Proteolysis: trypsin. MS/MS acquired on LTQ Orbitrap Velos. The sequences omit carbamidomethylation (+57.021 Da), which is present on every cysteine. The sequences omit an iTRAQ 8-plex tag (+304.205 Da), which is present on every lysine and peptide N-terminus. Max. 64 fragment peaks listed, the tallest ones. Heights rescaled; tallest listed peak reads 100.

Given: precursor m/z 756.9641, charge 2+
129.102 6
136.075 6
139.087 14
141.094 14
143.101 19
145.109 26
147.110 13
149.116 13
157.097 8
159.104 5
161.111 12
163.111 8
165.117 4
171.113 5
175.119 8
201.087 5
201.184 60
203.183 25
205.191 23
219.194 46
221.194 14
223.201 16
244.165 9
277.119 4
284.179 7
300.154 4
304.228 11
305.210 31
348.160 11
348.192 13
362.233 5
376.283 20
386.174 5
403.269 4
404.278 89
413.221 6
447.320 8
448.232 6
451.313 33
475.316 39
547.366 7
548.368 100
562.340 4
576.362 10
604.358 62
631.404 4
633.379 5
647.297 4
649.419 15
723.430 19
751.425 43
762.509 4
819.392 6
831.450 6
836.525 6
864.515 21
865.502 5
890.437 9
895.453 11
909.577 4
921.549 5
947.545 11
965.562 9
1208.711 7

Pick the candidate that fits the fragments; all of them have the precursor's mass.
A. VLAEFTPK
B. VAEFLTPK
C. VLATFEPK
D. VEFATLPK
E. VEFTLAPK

The answer is VAEFLTPK, option B.

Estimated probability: 0.99
Annotation: 548.368 = y2; 404.278 = b1; 604.358 = b3; 751.425 = b4; 475.316 = b2; 451.313 = y1; 305.210 = tag ion; 864.515 = b5; 376.283 = a1; 723.430 = a4; 649.419 = y3; 947.545 = b6-18; 576.362 = a3; 965.562 = b6; 447.320 = a2; 201.087 = internal AE; 762.509 = y4; 277.119 = internal EF; 909.577 = y5; 631.404 = y3-18